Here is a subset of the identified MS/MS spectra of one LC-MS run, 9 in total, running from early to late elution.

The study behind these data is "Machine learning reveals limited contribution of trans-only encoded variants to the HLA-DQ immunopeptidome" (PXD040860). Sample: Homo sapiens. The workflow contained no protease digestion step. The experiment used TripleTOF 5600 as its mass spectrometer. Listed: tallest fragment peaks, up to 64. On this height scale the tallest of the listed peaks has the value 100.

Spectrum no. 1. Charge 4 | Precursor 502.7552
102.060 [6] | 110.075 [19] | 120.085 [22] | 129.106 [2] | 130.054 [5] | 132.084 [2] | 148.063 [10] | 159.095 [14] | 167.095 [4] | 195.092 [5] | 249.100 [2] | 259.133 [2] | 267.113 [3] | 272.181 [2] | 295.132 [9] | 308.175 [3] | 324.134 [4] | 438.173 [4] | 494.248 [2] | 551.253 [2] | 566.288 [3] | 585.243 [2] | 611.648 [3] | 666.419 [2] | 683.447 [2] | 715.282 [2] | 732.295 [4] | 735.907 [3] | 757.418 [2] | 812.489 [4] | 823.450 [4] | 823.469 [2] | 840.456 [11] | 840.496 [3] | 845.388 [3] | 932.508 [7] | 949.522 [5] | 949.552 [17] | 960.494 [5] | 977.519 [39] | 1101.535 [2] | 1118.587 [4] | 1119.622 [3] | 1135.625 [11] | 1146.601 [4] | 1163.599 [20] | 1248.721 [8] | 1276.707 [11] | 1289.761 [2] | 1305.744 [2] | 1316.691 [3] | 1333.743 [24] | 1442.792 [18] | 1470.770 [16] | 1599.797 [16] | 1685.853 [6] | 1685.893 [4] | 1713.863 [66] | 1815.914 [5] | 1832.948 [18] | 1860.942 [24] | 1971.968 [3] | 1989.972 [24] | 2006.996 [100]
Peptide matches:
#1 GRKRNVEHWIGHENFE (almost certain)
Interpreted peaks: y1 at 148.063, y2 at 295.132, y6 at 732.295, y7 at 845.388, b7 at 840.496, b8 at 977.519, b9 at 1163.599, b10 at 1276.707, b11 at 1333.743, b12 at 1470.770, b12^2 at 735.907, b13 at 1599.797, b14 at 1713.863, b15 at 1860.942, y1-H2O at 130.054, y6-NH3 at 715.282, b7-NH3 at 823.450, b8-NH3 at 960.494, b9-NH3 at 1146.601, b11-NH3 at 1316.691, a7 at 812.489, a8 at 949.552, a9 at 1135.625, a10 at 1248.721, a11 at 1305.744, a12 at 1442.792, a14 at 1685.893, a15 at 1832.948, internal-GH-CO at 167.095, internal-GH at 195.092, internal-EH-H2O at 249.100, internal-EH at 267.113, internal-IGH at 308.175, internal-GHE at 324.134, internal-GHEN at 438.173, internal-HWIG at 494.248

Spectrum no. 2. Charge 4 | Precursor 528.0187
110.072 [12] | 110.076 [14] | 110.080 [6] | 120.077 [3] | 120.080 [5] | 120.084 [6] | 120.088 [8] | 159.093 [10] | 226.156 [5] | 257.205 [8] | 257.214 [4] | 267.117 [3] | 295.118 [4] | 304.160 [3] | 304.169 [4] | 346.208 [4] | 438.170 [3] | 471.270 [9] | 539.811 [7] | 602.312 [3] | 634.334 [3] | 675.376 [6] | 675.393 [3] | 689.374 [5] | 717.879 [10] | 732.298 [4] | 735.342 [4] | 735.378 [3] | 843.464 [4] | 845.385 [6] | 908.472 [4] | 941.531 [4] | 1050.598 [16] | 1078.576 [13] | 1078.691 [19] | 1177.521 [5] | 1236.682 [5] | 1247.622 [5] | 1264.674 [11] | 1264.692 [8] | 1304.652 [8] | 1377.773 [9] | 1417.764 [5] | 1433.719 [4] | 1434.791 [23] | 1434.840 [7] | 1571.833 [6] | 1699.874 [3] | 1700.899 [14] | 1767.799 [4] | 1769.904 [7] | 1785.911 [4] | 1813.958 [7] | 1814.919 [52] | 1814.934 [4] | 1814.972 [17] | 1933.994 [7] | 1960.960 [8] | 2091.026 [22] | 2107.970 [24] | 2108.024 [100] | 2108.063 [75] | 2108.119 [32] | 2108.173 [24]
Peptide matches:
#1 TGRKRNVEHWIGHENFE (almost certain)
Interpreted peaks: y2 at 295.118, y6 at 732.298, y7 at 845.385, b8 at 941.531, b8^2 at 471.270, b9 at 1078.576, b9^2 at 539.811, b10 at 1264.674, b11 at 1377.773, b11^2 at 689.374, b12 at 1434.791, b12^2 at 717.879, b13 at 1571.833, b14 at 1700.899, b15 at 1814.919, y15-NH3 at 1933.994, b10-NH3 at 1247.622, b12-NH3 at 1417.764, a9 at 1050.598, a10 at 1236.682, internal-GHEN at 438.170, imm. H at 110.072, imm. F at 120.080, imm. W at 159.093

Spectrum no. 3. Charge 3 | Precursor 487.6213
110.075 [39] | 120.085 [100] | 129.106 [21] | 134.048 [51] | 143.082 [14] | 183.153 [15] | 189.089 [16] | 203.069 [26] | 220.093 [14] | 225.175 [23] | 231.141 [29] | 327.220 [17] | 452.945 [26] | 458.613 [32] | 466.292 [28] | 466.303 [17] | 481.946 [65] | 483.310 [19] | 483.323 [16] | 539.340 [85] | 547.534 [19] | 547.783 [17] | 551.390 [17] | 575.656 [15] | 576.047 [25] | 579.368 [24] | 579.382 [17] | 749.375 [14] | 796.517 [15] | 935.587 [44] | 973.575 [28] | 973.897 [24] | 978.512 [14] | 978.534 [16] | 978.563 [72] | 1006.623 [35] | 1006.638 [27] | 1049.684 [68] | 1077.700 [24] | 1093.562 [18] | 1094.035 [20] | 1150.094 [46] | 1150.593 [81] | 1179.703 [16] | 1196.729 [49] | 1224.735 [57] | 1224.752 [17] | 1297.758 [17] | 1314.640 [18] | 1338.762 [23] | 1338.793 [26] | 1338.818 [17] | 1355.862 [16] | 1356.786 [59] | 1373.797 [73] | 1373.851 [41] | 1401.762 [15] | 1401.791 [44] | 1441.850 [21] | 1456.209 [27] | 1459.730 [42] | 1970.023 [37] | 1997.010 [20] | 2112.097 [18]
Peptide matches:
#1 RIGRLVTRAAFNS (highly likely)
Interpreted peaks: y2 at 220.093, y9 at 978.534, b3 at 327.220, b4 at 483.310, b7 at 796.517, y2-NH3 at 203.069, y7-NH3 at 749.375, b4-NH3 at 466.292, b5-NH3 at 579.368, b8-NH3 at 935.587, b9-NH3 at 1006.623, b10-NH3^2 at 539.340, b11-NH3 at 1224.735, b12-NH3 at 1338.762, precursor-NH3^3 at 481.946

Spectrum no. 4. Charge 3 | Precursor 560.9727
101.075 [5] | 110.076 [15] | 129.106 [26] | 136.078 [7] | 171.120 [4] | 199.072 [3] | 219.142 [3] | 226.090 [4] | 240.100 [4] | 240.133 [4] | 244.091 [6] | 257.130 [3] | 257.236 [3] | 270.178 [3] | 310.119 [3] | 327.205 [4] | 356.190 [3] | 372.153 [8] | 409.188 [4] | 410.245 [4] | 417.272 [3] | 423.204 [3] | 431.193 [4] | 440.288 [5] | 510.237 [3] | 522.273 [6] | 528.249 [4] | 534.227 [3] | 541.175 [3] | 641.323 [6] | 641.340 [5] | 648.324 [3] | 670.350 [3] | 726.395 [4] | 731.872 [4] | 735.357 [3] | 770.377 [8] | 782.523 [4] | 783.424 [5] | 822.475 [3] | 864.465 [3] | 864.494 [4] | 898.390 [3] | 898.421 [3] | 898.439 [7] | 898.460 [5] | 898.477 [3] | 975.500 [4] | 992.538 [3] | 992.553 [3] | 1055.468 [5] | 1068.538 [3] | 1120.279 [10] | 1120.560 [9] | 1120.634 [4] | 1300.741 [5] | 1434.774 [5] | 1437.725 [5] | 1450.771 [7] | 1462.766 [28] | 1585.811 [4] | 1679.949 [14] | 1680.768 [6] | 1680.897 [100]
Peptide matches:
#1 NEQVKAIKELGDHVT (almost certain)
Interpreted peaks: y2 at 219.142, y3 at 356.190, y5 at 528.249, y6 at 641.323, y7 at 770.377, y8 at 898.460, b2 at 244.091, b3 at 372.153, b6 at 670.350, b7 at 783.424, b13 at 1462.766, b13^2 at 731.872, y5-H2O at 510.237, b2-H2O at 226.090, a13 at 1434.774, precursor at 1680.897, internal-GDH at 310.119, internal-GDHV at 409.188, internal-LGDH at 423.204

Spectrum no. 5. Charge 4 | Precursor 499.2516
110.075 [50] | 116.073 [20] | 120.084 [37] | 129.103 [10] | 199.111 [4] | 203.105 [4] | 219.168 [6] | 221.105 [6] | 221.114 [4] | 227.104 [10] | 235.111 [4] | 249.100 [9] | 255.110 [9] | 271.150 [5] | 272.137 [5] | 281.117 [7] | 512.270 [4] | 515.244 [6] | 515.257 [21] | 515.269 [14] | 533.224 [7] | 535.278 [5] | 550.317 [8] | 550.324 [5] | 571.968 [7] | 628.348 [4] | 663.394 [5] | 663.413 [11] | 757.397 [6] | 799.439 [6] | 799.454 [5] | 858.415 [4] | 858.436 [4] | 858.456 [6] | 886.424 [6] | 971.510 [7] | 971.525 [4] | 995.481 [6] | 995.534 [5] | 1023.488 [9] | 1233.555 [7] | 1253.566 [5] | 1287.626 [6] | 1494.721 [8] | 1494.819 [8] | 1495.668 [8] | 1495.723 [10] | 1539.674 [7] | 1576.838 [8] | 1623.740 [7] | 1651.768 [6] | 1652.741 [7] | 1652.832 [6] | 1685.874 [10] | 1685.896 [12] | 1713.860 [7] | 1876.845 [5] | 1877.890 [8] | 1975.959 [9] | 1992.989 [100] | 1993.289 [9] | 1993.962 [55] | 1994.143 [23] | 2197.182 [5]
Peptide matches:
#1 DRKDIEEHLQRVGHFD (highly likely)
Interpreted peaks: y2 at 281.117, y7 at 858.415, y8 at 971.510, b2 at 272.137, b4 at 515.257, b5 at 628.348, b6 at 757.397, b7 at 886.424, b8 at 1023.488, b13 at 1576.838, b14 at 1713.860, b14^3 at 571.968, b2-NH3 at 255.110, a7 at 858.436, a14 at 1685.896, imm. F at 120.084

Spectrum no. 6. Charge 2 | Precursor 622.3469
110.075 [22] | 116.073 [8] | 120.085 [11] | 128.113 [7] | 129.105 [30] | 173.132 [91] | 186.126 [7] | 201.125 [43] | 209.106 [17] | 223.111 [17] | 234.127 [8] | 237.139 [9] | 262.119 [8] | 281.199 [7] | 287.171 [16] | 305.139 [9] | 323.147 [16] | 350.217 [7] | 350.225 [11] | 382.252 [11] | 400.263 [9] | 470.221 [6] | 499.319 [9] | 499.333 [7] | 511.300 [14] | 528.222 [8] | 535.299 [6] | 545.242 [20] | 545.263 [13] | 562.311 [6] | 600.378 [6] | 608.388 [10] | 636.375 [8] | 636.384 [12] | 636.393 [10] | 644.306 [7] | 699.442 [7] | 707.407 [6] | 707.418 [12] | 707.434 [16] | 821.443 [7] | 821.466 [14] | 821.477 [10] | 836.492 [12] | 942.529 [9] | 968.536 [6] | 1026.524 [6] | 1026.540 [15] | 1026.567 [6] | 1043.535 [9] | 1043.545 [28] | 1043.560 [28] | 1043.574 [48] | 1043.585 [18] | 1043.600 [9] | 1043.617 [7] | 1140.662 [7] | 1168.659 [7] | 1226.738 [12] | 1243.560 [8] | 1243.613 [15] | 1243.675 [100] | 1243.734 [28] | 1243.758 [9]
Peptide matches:
#1 TVTGKLVHANFG (almost certain)
Interpreted peaks: y2 at 223.111, y5 at 545.242, y6 at 644.306, y9 at 942.529, y10 at 1043.560, b2 at 201.125, b6 at 600.378, b7 at 699.442, b7^2 at 350.225, b8 at 836.492, b10^2 at 511.300, b11 at 1168.659, y5-NH3 at 528.222, y10-NH3 at 1026.540, a2 at 173.132, a11 at 1140.662, precursor at 1243.675, internal-TGK at 287.171, internal-HAN at 323.147, internal-LVH at 350.217, internal-TGKL at 400.263, internal-HANF at 470.221

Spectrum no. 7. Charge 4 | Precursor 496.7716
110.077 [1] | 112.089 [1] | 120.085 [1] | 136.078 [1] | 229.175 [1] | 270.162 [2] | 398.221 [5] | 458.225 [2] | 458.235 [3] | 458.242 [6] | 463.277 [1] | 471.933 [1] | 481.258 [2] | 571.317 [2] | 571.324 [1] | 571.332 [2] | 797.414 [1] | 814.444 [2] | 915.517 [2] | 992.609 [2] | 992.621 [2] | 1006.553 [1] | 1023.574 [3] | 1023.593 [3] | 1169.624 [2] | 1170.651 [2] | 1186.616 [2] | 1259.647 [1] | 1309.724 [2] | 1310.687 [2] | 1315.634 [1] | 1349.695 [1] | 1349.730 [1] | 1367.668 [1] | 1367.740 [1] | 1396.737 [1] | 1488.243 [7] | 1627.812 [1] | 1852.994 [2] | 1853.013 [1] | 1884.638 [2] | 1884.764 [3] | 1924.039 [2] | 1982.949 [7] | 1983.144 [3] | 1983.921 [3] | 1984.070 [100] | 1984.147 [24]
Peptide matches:
#1 [+42.0106]-ARQPYRFPQARIPERG (highly likely)
Interpreted peaks: y4 at 458.235, y5 at 571.317, y9 at 1023.574, y10 at 1170.651, b2 at 270.162, b3 at 398.221, b6 at 814.444, b7^2 at 481.258, b9 at 1186.616, b11^3 at 471.933, y9-NH3 at 1006.553, y11-NH3 at 1309.724, y15-H2O at 1853.013, b6-NH3 at 797.414, b9-NH3 at 1169.624, b11-NH3 at 1396.737, precursor at 1984.070, imm. R-NH3 at 112.089, imm. F at 120.085, imm. Y at 136.078

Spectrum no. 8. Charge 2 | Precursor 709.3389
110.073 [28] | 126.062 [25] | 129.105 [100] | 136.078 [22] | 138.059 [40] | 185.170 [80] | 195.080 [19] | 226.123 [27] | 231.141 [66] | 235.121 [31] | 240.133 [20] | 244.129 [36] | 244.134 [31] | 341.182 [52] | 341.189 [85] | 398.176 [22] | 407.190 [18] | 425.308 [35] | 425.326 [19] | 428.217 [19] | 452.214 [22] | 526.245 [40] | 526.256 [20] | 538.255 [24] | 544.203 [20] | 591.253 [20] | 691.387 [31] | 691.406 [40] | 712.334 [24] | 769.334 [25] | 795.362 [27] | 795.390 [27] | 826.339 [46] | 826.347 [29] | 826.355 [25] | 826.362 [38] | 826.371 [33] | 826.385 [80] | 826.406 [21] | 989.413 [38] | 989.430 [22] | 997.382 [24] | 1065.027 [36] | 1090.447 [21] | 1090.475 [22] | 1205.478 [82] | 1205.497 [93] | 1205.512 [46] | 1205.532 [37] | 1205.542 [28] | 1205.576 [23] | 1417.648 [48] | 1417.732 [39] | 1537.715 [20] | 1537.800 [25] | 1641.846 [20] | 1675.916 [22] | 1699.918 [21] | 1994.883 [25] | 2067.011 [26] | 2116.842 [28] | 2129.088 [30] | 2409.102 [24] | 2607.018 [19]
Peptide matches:
#1 IVDTYGGWGAHGGGA (highly likely)
Interpreted peaks: y5 at 398.176, y7 at 526.245, y8 at 712.334, y9 at 769.334, y10 at 826.362, y11 at 989.430, y12 at 1090.475, y13 at 1205.497, a2 at 185.170, precursor at 1417.648, imm. H at 110.073, imm. Y at 136.078

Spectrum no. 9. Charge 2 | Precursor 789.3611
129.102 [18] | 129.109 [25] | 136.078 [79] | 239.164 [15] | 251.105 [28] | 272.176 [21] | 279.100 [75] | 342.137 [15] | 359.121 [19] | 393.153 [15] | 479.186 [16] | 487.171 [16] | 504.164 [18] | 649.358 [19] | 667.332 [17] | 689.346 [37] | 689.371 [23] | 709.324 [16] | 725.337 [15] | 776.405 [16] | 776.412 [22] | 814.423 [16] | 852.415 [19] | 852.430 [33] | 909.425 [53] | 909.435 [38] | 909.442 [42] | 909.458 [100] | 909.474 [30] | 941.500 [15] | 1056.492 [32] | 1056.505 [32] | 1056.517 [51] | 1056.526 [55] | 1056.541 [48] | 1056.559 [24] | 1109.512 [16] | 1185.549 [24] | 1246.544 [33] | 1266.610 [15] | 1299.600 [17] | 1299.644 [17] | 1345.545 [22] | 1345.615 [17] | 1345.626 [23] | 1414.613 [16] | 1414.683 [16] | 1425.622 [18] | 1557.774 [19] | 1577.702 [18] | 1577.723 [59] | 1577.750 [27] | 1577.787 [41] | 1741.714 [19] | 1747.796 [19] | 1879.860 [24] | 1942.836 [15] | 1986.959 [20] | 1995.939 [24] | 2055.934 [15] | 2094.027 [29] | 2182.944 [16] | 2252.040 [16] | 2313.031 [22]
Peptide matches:
#1 YDNEFGYSNRVVD (highly likely)
Interpreted peaks: y6 at 689.346, y7 at 852.415, y8 at 909.442, y9 at 1056.505, y10 at 1185.549, y11 at 1299.600, y12 at 1414.613, b2 at 279.100, b3 at 393.153, b10 at 1246.544, b11 at 1345.615, b4-H2O at 504.164, a2 at 251.105, precursor at 1577.702, internal-DNE at 359.121, imm. Y at 136.078